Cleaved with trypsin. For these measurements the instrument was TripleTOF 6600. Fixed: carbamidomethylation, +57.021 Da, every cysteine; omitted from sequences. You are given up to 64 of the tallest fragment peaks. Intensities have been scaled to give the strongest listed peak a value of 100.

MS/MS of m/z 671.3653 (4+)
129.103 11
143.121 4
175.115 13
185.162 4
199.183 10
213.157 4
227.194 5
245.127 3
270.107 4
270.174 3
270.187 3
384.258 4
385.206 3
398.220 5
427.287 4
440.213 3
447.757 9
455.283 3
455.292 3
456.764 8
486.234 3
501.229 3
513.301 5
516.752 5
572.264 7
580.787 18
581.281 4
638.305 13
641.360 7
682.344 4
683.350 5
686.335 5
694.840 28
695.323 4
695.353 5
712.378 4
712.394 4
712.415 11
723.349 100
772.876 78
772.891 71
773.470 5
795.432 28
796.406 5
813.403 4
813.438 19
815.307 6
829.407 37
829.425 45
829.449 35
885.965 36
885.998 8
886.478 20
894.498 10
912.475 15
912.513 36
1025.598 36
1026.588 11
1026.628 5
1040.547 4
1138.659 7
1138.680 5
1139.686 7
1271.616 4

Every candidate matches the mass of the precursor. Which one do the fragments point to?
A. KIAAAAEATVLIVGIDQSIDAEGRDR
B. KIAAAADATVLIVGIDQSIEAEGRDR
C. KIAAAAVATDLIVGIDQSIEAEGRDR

Option B.

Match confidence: 0.99
Peak identities:
| m/z | ion |
|---|---|
| 175.115 | y1+ |
| 516.752 | y9++ |
| 580.787 | y10++ |
| 638.305 | y11++ |
| 694.840 | y12++ |
| 723.349 | y13++ |
| 772.891 | y14++ |
| 829.425 | y15++ |
| 885.965 | y16++ |
| 384.258 | b4+ |
| 455.292 | b5+ |
| 641.360 | b7+ |
| 712.394 | b8+ |
| 813.438 | b9+ |
| 912.513 | b10+ |
| 456.764 | b10++ |
| 1025.598 | b11+ |
| 513.301 | b11++ |
| 1138.680 | b12+ |
| 486.234 | y4-NH3+ |
| 572.264 | y10-NH3++ |
| 795.432 | b9-H2O+ |
| 796.406 | b9-NH3+ |
| 398.220 | b9-H2O++ |
| 894.498 | b10-H2O+ |
| 447.757 | b10-H2O++ |
| 185.162 | internal-VL-CO |
| 213.157 | internal-VL |
| 385.206 | internal-VGID |
| 427.287 | internal-TVLI |
| 581.281 | y10++ M+1 |
| 695.353 | y12++ M+1 |
| 886.478 | y16++ M+1 |
| 1026.588 | b11+ M+1 |
| 1139.686 | b12+ M+1 |